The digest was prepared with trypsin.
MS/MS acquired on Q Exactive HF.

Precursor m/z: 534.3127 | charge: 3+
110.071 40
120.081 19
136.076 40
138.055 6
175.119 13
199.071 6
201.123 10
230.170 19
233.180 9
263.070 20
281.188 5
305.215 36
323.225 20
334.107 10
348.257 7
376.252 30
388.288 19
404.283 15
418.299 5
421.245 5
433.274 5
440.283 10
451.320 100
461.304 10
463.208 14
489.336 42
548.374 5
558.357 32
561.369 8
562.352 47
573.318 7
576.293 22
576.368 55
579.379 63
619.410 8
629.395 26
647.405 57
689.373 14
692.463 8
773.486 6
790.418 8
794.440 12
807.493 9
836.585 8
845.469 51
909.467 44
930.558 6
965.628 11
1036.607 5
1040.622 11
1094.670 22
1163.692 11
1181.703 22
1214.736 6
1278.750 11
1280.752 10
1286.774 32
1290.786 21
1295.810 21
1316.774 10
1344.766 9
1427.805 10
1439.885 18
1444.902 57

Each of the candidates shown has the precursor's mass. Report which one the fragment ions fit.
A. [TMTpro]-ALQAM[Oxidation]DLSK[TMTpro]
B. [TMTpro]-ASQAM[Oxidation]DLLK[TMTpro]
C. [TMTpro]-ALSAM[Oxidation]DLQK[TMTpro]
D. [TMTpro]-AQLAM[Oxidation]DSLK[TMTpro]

Answer: C

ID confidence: secure, 99%
Marked peaks: int. LS at 201.123, int. M[Oxidation]D at 263.070, cleaved tag at 305.215, int. AM[Oxidation]D at 334.107, a1 at 348.257, b1 at 376.252, y1 at 451.320, b2 at 489.336, a3 at 548.374, b3-18 at 558.357, y2-18 at 561.369, y2-17 at 562.352, b3 at 576.368, y2 at 579.379, a4 at 619.410, b4-18 at 629.395, b4 at 647.405, y3 at 692.463, b5 at 794.440, y4 at 807.493, b6-64 at 845.469, b6 at 909.467